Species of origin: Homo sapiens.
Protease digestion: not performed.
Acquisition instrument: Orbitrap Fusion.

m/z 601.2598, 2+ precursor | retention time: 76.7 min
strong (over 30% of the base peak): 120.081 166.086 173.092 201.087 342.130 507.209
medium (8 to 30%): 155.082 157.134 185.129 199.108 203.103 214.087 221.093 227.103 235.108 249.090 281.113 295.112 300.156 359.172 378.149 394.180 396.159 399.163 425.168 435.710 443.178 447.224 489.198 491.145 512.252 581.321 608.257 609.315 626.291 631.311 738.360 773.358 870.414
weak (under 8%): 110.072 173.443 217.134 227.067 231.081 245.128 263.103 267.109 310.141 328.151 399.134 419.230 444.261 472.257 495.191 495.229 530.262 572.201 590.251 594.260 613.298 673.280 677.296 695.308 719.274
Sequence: AEVFM(ox)TPEDF
Assignment confidence: near certain
Mods: oxidation on M5; Elemental formula: C54H76N10O19S; Calculated mass: 1200.5009 Da; Error: +3.5 ppm; Organism: Homo sapiens; Measured neutral mass: 1200.505 Da
Fragment ions: 120.081 Imm-F; 166.086 y1; 201.087 b2; 342.130 internal PED; 507.209 y4; 173.092 a2; 281.113 y2; 300.156 b3; 227.103 internal PE; 199.108 internal TP; 295.112 internal FM(ox); 443.178 internal TPED; 608.257 y5; 396.159 internal FM(ox)T; 394.180 internal VFM(ox); 378.149 internal FM(ox)T-18; 249.090 internal M(ox)T; 489.198 y4-18; 447.224 b4; 631.311 b6-64; 263.103 y2-18; 530.262 b5-64; 310.141 internal TPE-18; 328.151 internal TPE; 677.296 b6-18; 590.251 y5-18; 695.308 b6; 419.230 a4; 231.081 internal M(ox)T-18; 594.260 b5; 495.229 internal VFM(ox)T